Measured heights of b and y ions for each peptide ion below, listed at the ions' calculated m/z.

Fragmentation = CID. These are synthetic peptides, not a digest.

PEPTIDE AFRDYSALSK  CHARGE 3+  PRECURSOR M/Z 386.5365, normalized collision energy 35
147.113 4 y(1)
174.118 5 y(3)++
188.111 1 b(3)++
209.637 15 y(4)++
219.113 7 b(2)
234.145 24 y(2)
245.624 10 b(4)++
253.153 16 y(5)++
327.156 36 b(5)++
334.684 8 y(6)++
347.229 100 y(3)
370.672 29 b(6)++
375.214 47 b(3)
392.198 8 y(7)++
406.190 10 b(7)++
418.266 94 y(4)
462.732 11 b(8)++
470.248 51 y(8)++
490.241 11 b(4)
505.298 52 y(5)
506.248 18 b(9)++
543.783 28 y(9)++
653.304 16 b(5)
668.361 6 y(6)
740.336 11 b(6)
783.388 1 y(7)
811.373 7 b(7)
924.457 1 b(8)

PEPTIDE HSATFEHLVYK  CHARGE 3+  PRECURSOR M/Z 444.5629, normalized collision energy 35
147.113 12 y(1)
155.592 1 y(2)++
199.095 1 b(4)++
205.126 1 y(3)++
225.098 12 b(2)
261.668 1 y(4)++
272.629 1 b(5)++
296.135 2 b(3)
310.176 23 y(2)
330.197 57 y(5)++
337.151 1 b(6)++
394.719 4 y(6)++
397.183 53 b(4)
405.680 60 b(7)++
409.245 33 y(3)
462.222 83 b(8)++
468.253 9 y(7)++
511.756 100 b(9)++
518.777 16 y(8)++
522.329 47 y(4)
544.251 14 b(5)
554.295 15 y(9)++
593.288 59 b(10)++
597.811 70 y(10)++
659.388 31 y(5)
673.294 34 b(6)
788.430 10 y(6)
810.353 6 b(7)
923.437 1 b(8)
935.499 4 y(7)
1022.505 1 b(9)
1036.546 1 y(8)

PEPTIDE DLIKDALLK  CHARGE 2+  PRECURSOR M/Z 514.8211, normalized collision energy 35
147.113 3 y(1)
229.118 28 b(2)
260.197 11 y(2)
328.684 1 b(6)++
342.202 7 b(3)
344.224 3 y(6)++
373.281 3 y(3)
385.226 1 b(7)++
400.766 61 y(7)++
441.768 1 b(8)++
444.318 37 y(4)
457.308 67 y(8)++
470.297 3 b(4)
559.345 44 y(5)
585.324 26 b(5)
656.361 4 b(6)
687.440 100 y(6)
769.445 21 b(7)
800.524 53 y(7)
882.529 23 b(8)
913.608 1 y(8)

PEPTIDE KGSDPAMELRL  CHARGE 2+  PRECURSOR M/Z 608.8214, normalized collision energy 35
186.124 1 b(2)
243.121 1 b(5)++
273.156 1 b(3)
288.203 3 y(2)
331.189 1 y(5)++
344.160 1 b(7)++
388.183 48 b(4)
401.287 22 y(3)
408.681 1 b(8)++
415.234 1 y(7)++
465.223 1 b(9)++
485.235 1 b(5)
516.263 1 y(9)++
530.330 3 y(4)
543.274 11 b(10)++
544.774 1 y(10)++
556.273 2 b(6)
661.370 2 y(5)
687.313 1 b(7)
732.407 2 y(6)
816.356 18 b(8)
829.460 100 y(7)
929.440 2 b(9)
944.487 3 y(8)
1031.519 3 y(9)
1085.541 1 b(10)
1088.541 17 y(10)

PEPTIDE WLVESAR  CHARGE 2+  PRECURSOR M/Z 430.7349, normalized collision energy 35
175.119 9 y(1)
231.619 1 y(4)++
246.156 4 y(2)
281.153 1 y(5)++
300.171 48 b(2)
333.188 8 y(3)
399.239 19 b(3)
462.231 24 y(4)
528.282 2 b(4)
561.299 100 y(5)
615.314 1 b(5)
674.383 8 y(6)
686.351 3 b(6)